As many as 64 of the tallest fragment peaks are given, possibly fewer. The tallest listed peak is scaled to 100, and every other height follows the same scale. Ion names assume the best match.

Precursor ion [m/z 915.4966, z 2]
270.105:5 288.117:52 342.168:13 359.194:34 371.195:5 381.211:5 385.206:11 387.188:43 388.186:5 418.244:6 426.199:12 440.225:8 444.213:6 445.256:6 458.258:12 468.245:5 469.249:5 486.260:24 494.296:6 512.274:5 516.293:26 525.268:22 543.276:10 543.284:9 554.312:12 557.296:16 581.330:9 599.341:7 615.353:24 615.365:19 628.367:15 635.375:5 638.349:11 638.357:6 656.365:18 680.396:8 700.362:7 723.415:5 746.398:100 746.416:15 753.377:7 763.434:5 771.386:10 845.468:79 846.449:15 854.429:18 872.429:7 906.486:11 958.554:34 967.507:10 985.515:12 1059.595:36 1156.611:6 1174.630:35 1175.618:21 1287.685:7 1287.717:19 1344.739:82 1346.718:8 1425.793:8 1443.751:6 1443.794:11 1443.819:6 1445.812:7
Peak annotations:
270.105	b3-18
288.117	b3
359.194	a4
371.195	int(DVVG)
385.206	int(ADVV)
387.188	b4
445.256	y4
468.245	b5-18
486.260	b5
516.293	y5
525.268	b6-18
543.276	b6
615.353	y6
628.367	a7
638.349	b7-18
656.365	b7
746.398	y7
753.377	b8-18
763.434	y15-17^2
771.386	b8
845.468	y8
854.429	b9-18
872.429	b9
906.486	parent-18^2
958.554	y9
967.507	b10-18
985.515	b10
1059.595	y10
1156.611	y11-18
1174.630	y11
1287.717	y12
1344.739	y13
1425.793	y14-18
1443.794	y14
Sequences that fit:
1) TADVVGLDTLVMVANGVR | almost certain, 99%
Modified residues: none | Elemental formula: C78H136N22O26S | Monoisotopic mass: 1828.9717 Da | Mass error: +3.8 ppm | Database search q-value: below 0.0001

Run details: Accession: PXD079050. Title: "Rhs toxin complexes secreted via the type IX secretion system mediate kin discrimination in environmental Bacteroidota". Sample species: Chryseobacterium nematophagum. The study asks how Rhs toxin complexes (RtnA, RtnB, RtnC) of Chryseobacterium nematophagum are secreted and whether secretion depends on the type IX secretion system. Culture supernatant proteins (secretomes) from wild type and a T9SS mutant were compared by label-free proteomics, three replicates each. Sample conditions: material: culture supernatant (secreted proteins); time: overnight culture; extract: TCA precipitation. The digest was prepared with trypsin. Instrument of acquisition: timsTOF HT.